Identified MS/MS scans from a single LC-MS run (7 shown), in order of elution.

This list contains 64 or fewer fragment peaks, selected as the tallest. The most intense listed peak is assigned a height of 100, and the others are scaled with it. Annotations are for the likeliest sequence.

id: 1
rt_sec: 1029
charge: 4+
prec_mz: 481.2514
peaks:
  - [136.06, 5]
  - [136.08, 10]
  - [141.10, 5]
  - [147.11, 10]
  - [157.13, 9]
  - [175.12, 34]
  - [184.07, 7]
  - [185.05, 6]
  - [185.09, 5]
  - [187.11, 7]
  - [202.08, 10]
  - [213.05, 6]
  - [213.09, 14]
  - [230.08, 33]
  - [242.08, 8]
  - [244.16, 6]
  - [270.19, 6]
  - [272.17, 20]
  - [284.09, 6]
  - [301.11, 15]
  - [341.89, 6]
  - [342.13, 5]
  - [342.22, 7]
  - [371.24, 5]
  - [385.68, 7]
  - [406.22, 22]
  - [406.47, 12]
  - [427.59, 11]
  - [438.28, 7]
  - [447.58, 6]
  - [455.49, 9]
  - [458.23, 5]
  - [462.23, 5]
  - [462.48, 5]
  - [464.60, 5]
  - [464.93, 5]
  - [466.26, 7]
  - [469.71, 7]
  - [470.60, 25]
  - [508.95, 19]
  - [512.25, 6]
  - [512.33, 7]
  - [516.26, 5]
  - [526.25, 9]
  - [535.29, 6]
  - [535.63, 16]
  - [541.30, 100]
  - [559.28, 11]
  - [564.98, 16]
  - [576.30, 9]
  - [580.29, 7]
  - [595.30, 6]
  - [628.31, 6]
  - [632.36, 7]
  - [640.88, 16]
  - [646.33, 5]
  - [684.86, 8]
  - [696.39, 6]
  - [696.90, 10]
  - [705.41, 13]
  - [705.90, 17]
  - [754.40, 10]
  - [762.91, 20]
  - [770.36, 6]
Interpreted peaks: 175.12 y1, 185.09 internal PD-CO, 202.08 a2, 213.05 b2-NH3, 213.09 internal PD, 230.08 b2, 270.19 internal LR, 284.09 b3-NH3, 301.11 b3, 341.89 y9+++, 342.13 internal PDE, 342.22 y6++, 406.22 y15++++, 406.47 y15++++ isotope, 427.59 y12+++, 438.28 internal LRAP, 470.60 y13+++, 508.95 y14+++, 512.33 y9++, 541.30 y15+++, 564.98 y16+++, 632.36 y12-NH3++, 640.88 y12++, 696.39 y13-H2O++, 705.41 y13++, 705.90 y13++ isotope, 754.40 y14-NH3++, 762.91 y14++
Best candidate: NDAPDEGAELRAPVGVRR [0.90]
Mass error: -0.0 ppm; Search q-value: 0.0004; Taxon: Caulobacter vibrioides

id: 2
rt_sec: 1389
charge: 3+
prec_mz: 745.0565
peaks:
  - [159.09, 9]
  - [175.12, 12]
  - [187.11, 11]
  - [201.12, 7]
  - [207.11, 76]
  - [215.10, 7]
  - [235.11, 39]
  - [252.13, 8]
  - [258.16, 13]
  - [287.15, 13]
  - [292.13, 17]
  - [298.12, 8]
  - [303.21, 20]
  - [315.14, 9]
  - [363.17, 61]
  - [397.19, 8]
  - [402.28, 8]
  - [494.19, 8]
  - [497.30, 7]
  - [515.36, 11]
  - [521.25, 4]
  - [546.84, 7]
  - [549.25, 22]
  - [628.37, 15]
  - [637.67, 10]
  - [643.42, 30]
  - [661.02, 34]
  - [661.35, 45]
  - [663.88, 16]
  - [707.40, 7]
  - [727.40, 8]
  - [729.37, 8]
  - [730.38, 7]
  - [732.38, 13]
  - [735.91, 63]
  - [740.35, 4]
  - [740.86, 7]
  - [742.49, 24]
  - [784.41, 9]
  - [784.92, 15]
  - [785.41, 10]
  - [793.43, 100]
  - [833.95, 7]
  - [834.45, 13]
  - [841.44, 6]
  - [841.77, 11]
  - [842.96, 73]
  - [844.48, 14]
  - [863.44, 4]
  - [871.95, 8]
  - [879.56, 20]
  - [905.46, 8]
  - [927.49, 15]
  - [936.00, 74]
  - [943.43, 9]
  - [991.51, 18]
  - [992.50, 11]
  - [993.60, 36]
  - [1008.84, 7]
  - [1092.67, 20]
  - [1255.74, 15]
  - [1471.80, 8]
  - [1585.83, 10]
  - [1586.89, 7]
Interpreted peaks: 159.09 Imm-W, 187.11 internal VD-CO, 207.11 a2, 215.10 internal VD, 235.11 b2, 287.15 internal QW-CO, 292.13 internal YQ, 303.21 y2, 315.14 internal QW, 363.17 b3, 402.28 y3, 497.30 y8++, 515.36 y4, 521.25 a4, 546.84 y9++, 549.25 b4, 628.37 y10++, 643.42 y5, 663.88 y11++, 707.40 y12++, 727.40 y13-NH3++, 735.91 y13++, 742.49 y6, 784.92 y14-NH3++, 793.43 y14++, 833.95 y15-H2O++, 834.45 y15-NH3++, 842.96 y15++, 879.56 y7, 927.49 y16-NH3++, 936.00 y16++, 991.51 y17-NH3++, 993.60 y8, 1092.67 y9, 1255.74 y10
Best candidate: AYQWVDGSAYVNHVQLVRK [0.99]
Mass error: +1.6 ppm; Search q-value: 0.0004; Taxon: Caulobacter vibrioides

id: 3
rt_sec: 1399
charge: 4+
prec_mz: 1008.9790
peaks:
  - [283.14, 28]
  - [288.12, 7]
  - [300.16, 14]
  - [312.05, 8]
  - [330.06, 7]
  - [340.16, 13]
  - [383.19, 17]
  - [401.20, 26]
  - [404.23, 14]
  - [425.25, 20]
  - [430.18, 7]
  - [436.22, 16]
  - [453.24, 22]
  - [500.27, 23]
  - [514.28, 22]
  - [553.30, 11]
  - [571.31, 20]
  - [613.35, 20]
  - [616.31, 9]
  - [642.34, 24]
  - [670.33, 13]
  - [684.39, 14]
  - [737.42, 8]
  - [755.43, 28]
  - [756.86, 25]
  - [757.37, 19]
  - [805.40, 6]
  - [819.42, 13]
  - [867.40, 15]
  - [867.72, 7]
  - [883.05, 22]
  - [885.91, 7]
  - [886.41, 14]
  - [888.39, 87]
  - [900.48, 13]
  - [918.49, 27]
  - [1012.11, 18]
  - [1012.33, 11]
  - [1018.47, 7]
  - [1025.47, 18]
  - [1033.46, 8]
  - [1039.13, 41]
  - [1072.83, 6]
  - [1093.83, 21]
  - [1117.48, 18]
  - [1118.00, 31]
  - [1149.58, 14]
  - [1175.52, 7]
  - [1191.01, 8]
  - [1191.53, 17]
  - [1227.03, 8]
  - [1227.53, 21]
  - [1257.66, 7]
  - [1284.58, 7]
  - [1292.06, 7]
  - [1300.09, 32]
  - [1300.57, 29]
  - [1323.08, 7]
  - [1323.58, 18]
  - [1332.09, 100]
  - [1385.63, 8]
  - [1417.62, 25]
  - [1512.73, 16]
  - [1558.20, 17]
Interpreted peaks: 283.14 internal PNA, 288.12 internal ADT, 300.16 b3, 340.16 internal PNAG, 383.19 b4-H2O, 401.20 b4, 404.23 y3, 430.18 internal PNAM(ox), 453.24 internal PNAGL, 514.28 b5, 613.35 b6, 670.33 y5, 684.39 b7, 737.42 b8-H2O, 755.43 b8, 756.86 y13++, 885.91 y15++, 886.41 y15++ isotope, 888.39 y23+++, 900.48 b9-H2O, 918.49 b9, 1039.13 y28+++, 1117.48 y19++, 1149.58 y10, 1191.01 y20++, 1257.66 b13, 1300.09 y23-CH4SO++, 1323.08 y23-H2O++, 1323.58 y23-NH3++, 1332.09 y23++, 1512.73 y13, 1558.20 y28++
Best candidate: IADTLVAAYPNAGLPNAM(ox)GQYDEEPHETGHALHEWAK [0.90]
Mass error: +3.0 ppm; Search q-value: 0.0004; Taxon: Caulobacter vibrioides

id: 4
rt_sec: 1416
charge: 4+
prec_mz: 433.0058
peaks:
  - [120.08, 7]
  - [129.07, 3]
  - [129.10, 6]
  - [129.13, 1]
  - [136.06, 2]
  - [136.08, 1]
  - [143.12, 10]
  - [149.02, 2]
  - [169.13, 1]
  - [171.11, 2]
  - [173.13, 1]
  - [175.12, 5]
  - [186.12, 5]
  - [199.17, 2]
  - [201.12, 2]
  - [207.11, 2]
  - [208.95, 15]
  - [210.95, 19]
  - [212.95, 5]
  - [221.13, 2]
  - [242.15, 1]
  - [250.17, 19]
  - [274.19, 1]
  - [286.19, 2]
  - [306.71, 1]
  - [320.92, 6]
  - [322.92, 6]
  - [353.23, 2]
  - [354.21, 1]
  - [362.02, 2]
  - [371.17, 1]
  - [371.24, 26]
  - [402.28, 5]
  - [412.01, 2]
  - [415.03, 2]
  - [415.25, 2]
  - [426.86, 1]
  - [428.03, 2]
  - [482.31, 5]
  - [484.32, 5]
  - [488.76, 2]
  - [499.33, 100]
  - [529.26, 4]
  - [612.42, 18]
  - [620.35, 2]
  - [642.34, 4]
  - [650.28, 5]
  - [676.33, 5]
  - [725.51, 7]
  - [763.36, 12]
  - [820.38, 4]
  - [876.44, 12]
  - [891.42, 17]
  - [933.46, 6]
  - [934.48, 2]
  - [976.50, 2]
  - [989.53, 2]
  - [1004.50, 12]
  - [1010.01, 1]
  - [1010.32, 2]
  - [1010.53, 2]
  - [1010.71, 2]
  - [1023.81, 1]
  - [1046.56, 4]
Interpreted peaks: 120.08 Imm-F, 129.07 b2, 129.10 y1-H2O, 143.12 internal GI-CO, 171.11 internal GI, 173.13 internal IS-CO, 186.12 internal GK, 201.12 internal IS, 242.15 b3, 250.17 y4++, 286.19 y2-NH3, 306.71 y5++, 402.28 y3, 482.31 y4-NH3, 499.33 y4, 612.42 y5, 725.51 y6, 891.42 b9, 976.50 a10, 1004.50 b10
Best candidate: AGISFGKDDIIIPVRK [0.90]
Mass error: +0.4 ppm; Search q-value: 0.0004; Taxon: Caulobacter vibrioides

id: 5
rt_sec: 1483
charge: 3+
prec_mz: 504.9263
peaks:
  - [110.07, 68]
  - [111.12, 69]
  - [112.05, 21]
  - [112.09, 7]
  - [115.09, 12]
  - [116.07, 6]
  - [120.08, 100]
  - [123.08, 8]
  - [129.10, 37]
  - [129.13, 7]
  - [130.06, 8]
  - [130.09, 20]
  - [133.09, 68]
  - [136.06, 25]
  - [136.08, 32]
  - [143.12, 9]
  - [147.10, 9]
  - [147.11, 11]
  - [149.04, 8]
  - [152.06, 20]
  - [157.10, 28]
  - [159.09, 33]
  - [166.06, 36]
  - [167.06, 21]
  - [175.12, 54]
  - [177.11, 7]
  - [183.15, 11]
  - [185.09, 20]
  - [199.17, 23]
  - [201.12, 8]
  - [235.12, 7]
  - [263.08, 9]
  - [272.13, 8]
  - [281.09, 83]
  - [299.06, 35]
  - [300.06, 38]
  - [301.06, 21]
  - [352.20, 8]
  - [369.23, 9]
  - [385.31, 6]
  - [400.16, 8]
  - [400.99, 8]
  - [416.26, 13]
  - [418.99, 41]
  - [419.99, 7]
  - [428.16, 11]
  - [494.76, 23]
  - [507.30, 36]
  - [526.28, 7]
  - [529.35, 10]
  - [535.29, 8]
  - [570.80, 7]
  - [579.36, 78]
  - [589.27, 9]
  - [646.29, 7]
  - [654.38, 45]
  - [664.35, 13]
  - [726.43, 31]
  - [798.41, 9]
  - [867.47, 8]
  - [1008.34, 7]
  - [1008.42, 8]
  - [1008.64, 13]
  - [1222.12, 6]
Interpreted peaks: 112.09 Imm-R-NH3, 120.08 Imm-F, 129.10 y1-H2O, 130.09 y1-NH3, 147.11 y1, 157.10 a2, 185.09 b2, 272.13 b3, 507.30 y4, 535.29 y9++, 570.80 y10++, 646.29 b7, 654.38 y5, 867.47 y7
Best candidate: SPSTAMANVFGFRK [0.99]
Mass error: +1.0 ppm; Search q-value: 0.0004; Taxon: Caulobacter vibrioides

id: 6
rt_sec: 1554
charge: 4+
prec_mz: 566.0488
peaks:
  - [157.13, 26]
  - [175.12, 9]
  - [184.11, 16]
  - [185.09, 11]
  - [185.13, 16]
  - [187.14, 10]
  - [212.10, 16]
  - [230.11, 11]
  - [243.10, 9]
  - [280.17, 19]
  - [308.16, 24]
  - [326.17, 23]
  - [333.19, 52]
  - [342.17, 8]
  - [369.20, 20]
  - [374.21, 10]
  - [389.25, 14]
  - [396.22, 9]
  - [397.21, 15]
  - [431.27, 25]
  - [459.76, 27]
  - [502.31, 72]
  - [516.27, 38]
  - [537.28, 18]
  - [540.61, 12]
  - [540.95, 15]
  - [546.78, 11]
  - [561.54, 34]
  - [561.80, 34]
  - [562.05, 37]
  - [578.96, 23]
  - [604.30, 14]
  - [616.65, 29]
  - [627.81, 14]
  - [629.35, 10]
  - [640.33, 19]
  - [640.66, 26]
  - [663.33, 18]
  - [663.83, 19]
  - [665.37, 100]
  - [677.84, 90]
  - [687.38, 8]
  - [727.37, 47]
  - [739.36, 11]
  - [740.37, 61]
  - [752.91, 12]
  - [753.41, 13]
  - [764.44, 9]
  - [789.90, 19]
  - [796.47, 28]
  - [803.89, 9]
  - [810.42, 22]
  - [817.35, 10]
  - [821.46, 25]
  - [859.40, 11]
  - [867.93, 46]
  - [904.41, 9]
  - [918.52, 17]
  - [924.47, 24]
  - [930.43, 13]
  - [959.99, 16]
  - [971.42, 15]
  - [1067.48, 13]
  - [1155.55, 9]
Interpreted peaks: 157.13 internal LA-CO, 185.13 internal LA, 212.10 b2-H2O, 230.11 b2, 326.17 b3-NH3, 333.19 y5++, 374.21 y6-NH3++, 396.22 b4-H2O, 397.21 b4-NH3, 431.27 y3, 459.76 y8++, 502.31 y4, 540.61 y14+++, 540.95 y14+++ isotope, 561.54 parent-H2O++++, 561.80 parent-NH3++++, 562.05 parent-NH3++++ isotope, 578.96 y15+++, 616.65 y16+++, 627.81 b11-H2O++, 640.33 y17+++, 640.66 y17+++ isotope, 663.33 b12-H2O++, 663.83 b12-H2O++ isotope, 665.37 y5, 687.38 y12++, 739.36 b7-H2O, 740.37 b14-H2O++, 752.91 y13++, 753.41 y13++ isotope, 764.44 y6, 789.90 b15-H2O++, 810.42 y14++, 821.46 y7, 867.93 y15++, 918.52 y8, 924.47 y16++, 959.99 y17++
Best candidate: QTLALDDMLRDAPGVYAQRK [0.99]
Mass error: +1.2 ppm; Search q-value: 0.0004; Taxon: Caulobacter vibrioides

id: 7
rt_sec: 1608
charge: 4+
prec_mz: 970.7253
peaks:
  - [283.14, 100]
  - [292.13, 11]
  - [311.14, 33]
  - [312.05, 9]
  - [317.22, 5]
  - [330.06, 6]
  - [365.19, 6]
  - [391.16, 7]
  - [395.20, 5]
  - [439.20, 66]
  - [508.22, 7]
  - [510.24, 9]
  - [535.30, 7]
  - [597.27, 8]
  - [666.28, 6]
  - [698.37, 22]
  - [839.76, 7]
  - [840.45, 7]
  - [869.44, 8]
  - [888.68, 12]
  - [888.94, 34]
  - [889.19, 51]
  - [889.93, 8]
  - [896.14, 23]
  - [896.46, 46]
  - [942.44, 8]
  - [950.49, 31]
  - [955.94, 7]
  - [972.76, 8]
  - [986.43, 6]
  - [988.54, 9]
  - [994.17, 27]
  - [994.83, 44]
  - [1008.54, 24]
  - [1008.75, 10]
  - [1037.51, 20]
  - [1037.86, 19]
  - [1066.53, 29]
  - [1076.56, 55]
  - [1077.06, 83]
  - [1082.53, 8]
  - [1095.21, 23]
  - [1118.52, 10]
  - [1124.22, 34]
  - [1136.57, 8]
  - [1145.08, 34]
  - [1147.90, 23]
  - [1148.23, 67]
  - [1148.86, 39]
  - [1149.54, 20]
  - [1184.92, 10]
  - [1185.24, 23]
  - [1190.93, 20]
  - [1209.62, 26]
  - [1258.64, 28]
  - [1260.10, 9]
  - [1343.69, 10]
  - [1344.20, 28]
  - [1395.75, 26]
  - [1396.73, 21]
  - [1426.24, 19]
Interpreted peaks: 283.14 a2, 292.13 internal YQ, 311.14 b2, 317.22 y3, 365.19 internal VQH, 439.20 b3, 510.24 b4, 597.27 b5, 666.28 b6-H2O, 698.37 y12++, 896.14 y24+++, 950.49 y25+++, 988.54 y9, 994.17 y26+++, 1076.56 y19++, 1077.06 y19++ isotope, 1095.21 y29+++, 1124.22 y30+++, 1136.57 y20-NH3++, 1145.08 y20++, 1147.90 y31+++, 1148.23 y31+++ isotope, 1258.64 y22++, 1343.69 y24++, 1344.20 y24++ isotope, 1395.75 y12
Best candidate: FYQASSSEMYGLVQHPIQSETTPFYPRSPYAVAK [0.90]
Mass error: +2.8 ppm; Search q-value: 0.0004; Taxon: Caulobacter vibrioides

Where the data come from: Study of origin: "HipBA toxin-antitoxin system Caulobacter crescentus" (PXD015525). Taxonomy: Caulobacter vibrioides NA1000. The study examines three hipBA toxin-antitoxin modules in Caulobacter crescentus and their role in antibiotic persistence and phosphorylation of aminoacyl-tRNA synthetases. These runs are an initial phosphoproteome of unstressed wild-type NA1000 in exponential growth, analysed as strong cation exchange fractions enriched for phosphopeptides. Cells lysed by pressure disruption, TCA/acetone protein precipitation, Lys-C/trypsin digestion, SCX fractionation, Fe-IMAC phosphopeptide enrichment; nano-LC C18 reversed phase, Q Exactive data-dependent MS/MS, positive mode. Experimental condition: strain: NA1000; material: cells; genotype: wild type; time: exponential phase; medium: PYE; extract: SCX fraction, IMAC phosphopeptide enrichment. Proteins were cut into peptides with trypsin. Fragmentation by HCD; spectra measured on Q Exactive.